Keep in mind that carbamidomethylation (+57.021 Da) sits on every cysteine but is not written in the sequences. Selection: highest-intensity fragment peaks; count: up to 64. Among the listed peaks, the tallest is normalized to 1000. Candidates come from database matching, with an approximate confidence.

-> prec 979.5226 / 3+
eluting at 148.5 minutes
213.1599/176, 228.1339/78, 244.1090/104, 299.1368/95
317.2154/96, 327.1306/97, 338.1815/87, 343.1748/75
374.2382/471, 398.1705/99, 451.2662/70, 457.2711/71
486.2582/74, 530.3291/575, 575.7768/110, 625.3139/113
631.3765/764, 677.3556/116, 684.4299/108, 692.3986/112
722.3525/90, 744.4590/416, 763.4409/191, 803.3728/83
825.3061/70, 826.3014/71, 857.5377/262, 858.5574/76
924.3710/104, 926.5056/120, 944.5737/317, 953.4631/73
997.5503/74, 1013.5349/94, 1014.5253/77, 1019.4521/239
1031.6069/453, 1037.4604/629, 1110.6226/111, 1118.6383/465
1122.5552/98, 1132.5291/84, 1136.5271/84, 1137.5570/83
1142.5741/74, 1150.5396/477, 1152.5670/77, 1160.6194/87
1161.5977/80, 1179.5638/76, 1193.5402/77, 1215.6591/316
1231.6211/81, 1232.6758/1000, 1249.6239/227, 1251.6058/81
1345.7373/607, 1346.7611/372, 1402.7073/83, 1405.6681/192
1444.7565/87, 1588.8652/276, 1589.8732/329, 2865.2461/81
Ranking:
1) VILTM[Oxidation]CSSELVVGWLNSSSLITGVGGIK (0.99)
Modified residues: oxidation on M5; Molecular formula: C129H218N32O41S2; Share of listed intensity explained: 64%; Bond coverage: 15 of 27; Protein's organism: Mytilus edulis; Order taken from the database: V1-I2, L3-E9, G13-L15, G23-V24, G26-K28
Labelled peaks: {"y13": 1232.6758, "y7": 631.3765, "b9": 1037.4604, "y6": 530.3291, "b10": 1150.5396, "y4": 374.2382, "y12": 1118.6383, "y11": 1031.6069, "y8": 744.4590, "y16 isotope": 1589.8732, "y10": 944.5737, "y13-NH3": 1215.6591, "y16": 1588.8652, "y9": 857.5377, "b9-H2O": 1019.4521, "b11": 1249.6239, "b2": 213.1599, "GW internal": 244.1090, "a10": 1122.5552, "y3": 317.2154, "b10-H2O": 1132.5291, "b7-H2O": 803.3728, "LN internal": 228.1339, "VGW internal": 343.1748}

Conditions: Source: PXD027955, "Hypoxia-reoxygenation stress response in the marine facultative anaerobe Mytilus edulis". Sample origin: Mytilus edulis. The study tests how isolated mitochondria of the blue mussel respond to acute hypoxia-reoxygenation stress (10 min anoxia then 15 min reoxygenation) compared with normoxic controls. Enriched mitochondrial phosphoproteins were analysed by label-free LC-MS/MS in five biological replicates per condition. The peptides result from digestion with trypsin. Instrument: Q Exactive.